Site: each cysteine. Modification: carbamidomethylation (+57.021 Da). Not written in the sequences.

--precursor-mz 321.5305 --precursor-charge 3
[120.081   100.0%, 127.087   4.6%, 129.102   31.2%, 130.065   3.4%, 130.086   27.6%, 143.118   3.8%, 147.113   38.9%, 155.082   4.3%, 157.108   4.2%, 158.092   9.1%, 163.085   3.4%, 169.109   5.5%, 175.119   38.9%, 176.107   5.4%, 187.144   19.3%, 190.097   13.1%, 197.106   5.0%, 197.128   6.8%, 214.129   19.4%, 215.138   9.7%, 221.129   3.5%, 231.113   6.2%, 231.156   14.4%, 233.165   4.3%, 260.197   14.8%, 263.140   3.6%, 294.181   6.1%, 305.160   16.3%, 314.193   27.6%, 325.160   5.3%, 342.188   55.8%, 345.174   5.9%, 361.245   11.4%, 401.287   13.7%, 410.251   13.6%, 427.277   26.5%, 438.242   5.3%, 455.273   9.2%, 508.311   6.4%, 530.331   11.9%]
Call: RGQIFTLK (confidence 99%)
Mods: none
Calculated mass: 961.5709 Da
Error: -1.3 ppm
Intensity explained: 69%
Backbone bonds with an ion: 6 of 7
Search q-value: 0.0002
Taxon: Mus musculus
Precursor neutral mass: 961.570 Da
Stretches of unproven order: R1-G2
Annotation:
m/z 120.081: imm. F
m/z 129.102: y1-H2O
m/z 130.086: y1-NH3
m/z 147.113: y1
m/z 163.085: b3-NH3^2+
m/z 187.144: int. TL-CO
m/z 197.106: b2-NH3
m/z 197.128: int. TL-H2O
m/z 214.129: b2
m/z 215.138: int. TL
m/z 260.197: y2
m/z 314.193: a3
m/z 325.160: b3-NH3
m/z 342.188: b3
m/z 361.245: y3
m/z 427.277: a4
m/z 438.242: b4-NH3
m/z 455.273: b4
m/z 508.311: y4

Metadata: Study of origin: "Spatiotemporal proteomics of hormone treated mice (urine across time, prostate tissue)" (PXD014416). Sample source (organism): Mus musculus. Recorded for this sample: material: prostate; treatment: untreated; time: 8 weeks. The protein sample was treated with trypsin for digestion. Instrument used: Q Exactive. Fragmentation used: HCD.